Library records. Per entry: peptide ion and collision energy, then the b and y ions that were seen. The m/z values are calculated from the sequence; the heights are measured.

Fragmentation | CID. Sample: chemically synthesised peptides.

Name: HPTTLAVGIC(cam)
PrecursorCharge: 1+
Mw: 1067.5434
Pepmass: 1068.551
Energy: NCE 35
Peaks
448.222 : 11 = y4
519.260 : 5 = y5
550.298 : 3 = b5
621.336 : 12 = b6
632.344 : 2 = y6
720.404 : 39 = b7
733.391 : 7 = y7
777.425 : 14 = b8
834.439 : 21 = y8
890.509 : 100 = b9
931.492 : 26 = y9

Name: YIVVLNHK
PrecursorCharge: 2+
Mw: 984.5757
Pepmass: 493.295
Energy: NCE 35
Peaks
147.113 : 2 = y1
256.153 : 1 = y4^2
277.155 : 38 = b2
284.172 : 2 = y2
355.221 : 17 = y6^2
376.223 : 17 = b3
398.215 : 10 = y3
411.763 : 6 = y7^2
475.292 : 12 = b4
511.299 : 18 = y4
588.376 : 2 = b5
610.367 : 35 = y5
709.436 : 100 = y6
822.520 : 4 = y7
839.477 : 3 = b7

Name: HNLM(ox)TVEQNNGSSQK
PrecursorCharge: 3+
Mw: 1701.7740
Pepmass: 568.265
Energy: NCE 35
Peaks
183.100 : 8 = b3^2
252.109 : 6 = b2
256.618 : 3 = b4^2
275.171 : 8 = y2
307.142 : 14 = b5^2
356.676 : 61 = b6^2
362.203 : 31 = y3
365.193 : 11 = b3
367.675 : 8 = y7^2
421.197 : 47 = b7^2
431.704 : 33 = y8^2
449.235 : 17 = y4
485.227 : 28 = b8^2
496.226 : 50 = y9^2
506.257 : 61 = y5
512.229 : 28 = b4
542.248 : 58 = b9^2
545.760 : 19 = y10^2
596.284 : 19 = y11^2
599.269 : 67 = b10^2
613.276 : 47 = b5
620.300 : 53 = y6
627.780 : 31 = b11^2
669.801 : 6 = y12^2
671.296 : 36 = b12^2
712.345 : 100 = b6
714.812 : 14 = b13^2
734.343 : 67 = y7
778.842 : 33 = b14^2
841.387 : 39 = b7
862.401 : 56 = y8
969.446 : 11 = b8
991.444 : 69 = y9

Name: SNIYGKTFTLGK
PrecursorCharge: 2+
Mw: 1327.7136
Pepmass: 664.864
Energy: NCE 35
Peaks
202.082 : 27 = b2
204.134 : 7 = y2
315.166 : 28 = b3
317.218 : 10 = y3
332.177 : 3 = b6^2
418.266 : 12 = y4
426.253 : 1 = y8^2
478.230 : 6 = b4
507.785 : 14 = y9^2
535.251 : 6 = b5
564.327 : 48 = y10^2
565.334 : 14 = y5
591.811 : 3 = b11^2
621.348 : 9 = y11^2
764.394 : 5 = b7
794.477 : 14 = y7
851.499 : 89 = y8
911.462 : 4 = b8
1012.510 : 6 = b9
1014.562 : 100 = y9
1125.594 : 13 = b10
1127.646 : 13 = y10
1182.615 : 5 = b11

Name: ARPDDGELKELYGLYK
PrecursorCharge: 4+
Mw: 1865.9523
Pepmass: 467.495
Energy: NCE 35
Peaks
212.134 : 2 = y3^2
228.146 : 4 = b2
240.644 : 13 = y4^2
278.130 : 2 = b5^2
306.640 : 5 = b6^2
310.176 : 10 = y2
322.176 : 11 = y5^2
328.170 : 1 = b9^3
371.162 : 17 = b7^2
376.222 : 2 = y9^3
378.718 : 1 = y6^2
408.879 : 3 = b11^3
419.236 : 3 = y10^3
423.260 : 7 = y3
427.704 : 5 = b8^2
438.243 : 6 = y11^3
440.225 : 4 = b4
476.585 : 2 = y12^3
480.282 : 56 = y4
482.240 : 6 = b13^3
507.287 : 5 = y8^2
519.935 : 2 = b14^3
547.279 : 5 = y14^3
555.252 : 4 = b5
556.273 : 14 = b10^2
563.829 : 36 = y9^2
612.815 : 100 = b11^2
628.350 : 7 = y10^2
643.345 : 8 = y5
656.861 : 3 = y11^2
694.346 : 14 = b12^2
714.374 : 4 = y12^2
722.857 : 6 = b13^2
741.316 : 2 = b7

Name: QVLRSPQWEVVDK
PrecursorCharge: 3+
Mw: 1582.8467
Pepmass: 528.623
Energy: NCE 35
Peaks
262.140 : 14 = y2
341.218 : 29 = b3
361.208 : 29 = y3
388.203 : 43 = y6^2
460.277 : 43 = y4
497.319 : 14 = b4
500.759 : 29 = y8^2
544.275 : 14 = y9^2
589.319 : 43 = y5
622.325 : 43 = y10^2
678.867 : 100 = y11^2
775.398 : 100 = y6

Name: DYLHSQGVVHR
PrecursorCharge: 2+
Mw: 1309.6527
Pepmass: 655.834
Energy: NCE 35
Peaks
279.098 : 9 = b2
312.178 : 12 = y2
372.669 : 1 = b6^2
391.717 : 1 = y7^2
392.182 : 3 = b3
411.246 : 24 = y3
460.246 : 73 = y8^2
500.248 : 2 = b9^2
510.315 : 6 = y4
516.789 : 35 = y9^2
529.241 : 26 = b4
567.336 : 34 = y5
568.778 : 11 = b10^2
598.320 : 91 = y10^2
616.273 : 21 = b5
695.395 : 33 = y6
744.331 : 10 = b6
782.427 : 100 = y7
801.353 : 6 = b7
900.421 : 16 = b8
919.486 : 36 = y8
999.489 : 11 = b9
1032.570 : 4 = y9
1136.548 : 12 = b10

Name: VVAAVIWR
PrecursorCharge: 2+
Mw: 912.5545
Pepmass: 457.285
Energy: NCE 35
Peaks
175.119 : 2 = y1
199.144 : 31 = b2
270.181 : 11 = b3
341.218 : 15 = b4
358.216 : 4 = y6^2
361.198 : 14 = y2
407.750 : 2 = y7^2
440.287 : 25 = b5
474.282 : 28 = y3
553.371 : 9 = b6
573.351 : 21 = y4
644.388 : 15 = y5
715.425 : 100 = y6
739.450 : 2 = b7
814.493 : 2 = y7

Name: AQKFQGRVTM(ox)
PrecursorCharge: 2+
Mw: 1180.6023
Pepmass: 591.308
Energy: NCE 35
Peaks
200.103 : 11 = b2
267.101 : 9 = y2
328.198 : 8 = b3
366.169 : 1 = y3
408.727 : 1 = b7^2
427.713 : 2 = y7^2
458.262 : 7 = b8^2
475.266 : 23 = b4
491.761 : 100 = y8^2
508.785 : 20 = b9^2
522.270 : 4 = y4
555.790 : 6 = y9^2
579.292 : 32 = y5
603.325 : 8 = b5
660.346 : 2 = b6
707.350 : 40 = y6
816.448 : 5 = b7
854.419 : 76 = y7
915.516 : 12 = b8
982.514 : 24 = y8
1016.564 : 8 = b9

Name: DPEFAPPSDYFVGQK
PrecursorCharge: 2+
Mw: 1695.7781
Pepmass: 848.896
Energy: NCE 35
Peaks
342.130 : 4 = b3
431.261 : 2 = y4
489.198 : 10 = b4
560.235 : 54 = b5
569.282 : 7 = y10^2
578.330 : 1 = y5
657.288 : 2 = b6
741.393 : 2 = y6
742.856 : 1 = y13^2
791.383 : 2 = y14^2
956.400 : 2 = b9
1040.505 : 4 = y9
1119.463 : 2 = b10
1137.557 : 100 = y10
1208.595 : 20 = y11
1266.531 : 1 = b11
1355.663 : 3 = y12
1365.600 : 2 = b12

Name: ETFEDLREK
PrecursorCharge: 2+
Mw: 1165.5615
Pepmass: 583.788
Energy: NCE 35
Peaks
231.098 : 7 = b2
276.155 : 7 = y2
330.687 : 7 = y5^2
378.166 : 7 = b3
395.209 : 10 = y6^2
432.257 : 24 = y3
446.214 : 3 = b7^2
468.743 : 100 = y7^2
507.209 : 10 = b4
510.735 : 17 = b8^2
519.267 : 83 = y8^2
545.341 : 90 = y4
622.235 : 10 = b5
660.367 : 76 = y5
735.320 : 7 = b6
789.410 : 48 = y6
891.421 : 24 = b7
936.479 : 38 = y7
1020.463 : 38 = b8
1037.526 : 7 = y8